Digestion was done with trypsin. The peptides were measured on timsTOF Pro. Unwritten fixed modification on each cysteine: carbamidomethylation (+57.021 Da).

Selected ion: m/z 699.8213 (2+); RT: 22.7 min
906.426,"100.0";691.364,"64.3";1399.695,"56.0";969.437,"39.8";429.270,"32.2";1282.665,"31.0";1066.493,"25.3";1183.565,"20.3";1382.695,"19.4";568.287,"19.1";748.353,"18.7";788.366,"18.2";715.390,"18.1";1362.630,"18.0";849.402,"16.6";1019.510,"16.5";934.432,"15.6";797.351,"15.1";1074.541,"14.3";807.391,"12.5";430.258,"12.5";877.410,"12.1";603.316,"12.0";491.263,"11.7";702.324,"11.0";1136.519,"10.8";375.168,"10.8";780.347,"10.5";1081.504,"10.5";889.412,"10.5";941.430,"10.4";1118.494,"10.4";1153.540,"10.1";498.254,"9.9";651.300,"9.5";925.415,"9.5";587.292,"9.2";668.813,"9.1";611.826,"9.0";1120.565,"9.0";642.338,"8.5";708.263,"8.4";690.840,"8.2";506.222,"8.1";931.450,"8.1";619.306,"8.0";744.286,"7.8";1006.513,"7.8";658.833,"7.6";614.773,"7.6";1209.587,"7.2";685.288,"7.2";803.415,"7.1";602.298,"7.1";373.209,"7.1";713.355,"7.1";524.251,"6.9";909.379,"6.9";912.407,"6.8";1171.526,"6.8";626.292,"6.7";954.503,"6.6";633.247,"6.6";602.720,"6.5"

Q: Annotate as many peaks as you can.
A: 506.222 y(4) | 619.306 y(5) | 748.353 y(6) | 849.402 y(7) | 906.426 y(8) | 1019.510 y(9) | 651.300 b(6) | 780.347 b(7) | 626.292 y(11)-H2O^2

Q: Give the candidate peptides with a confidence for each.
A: ESYLGTELEDSR, probability 99%

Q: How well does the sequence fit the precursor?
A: The m/z should be 699.8228 in theory, so the error is -2.1 ppm.

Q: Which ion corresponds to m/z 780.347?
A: Peak m/z 780.347 -> b(7): the first 7 residues (ESYLGTE), charge 1+.

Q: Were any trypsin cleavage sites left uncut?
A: No, none.

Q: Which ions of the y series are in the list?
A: y4, y5, y6, y7, y8 and y9.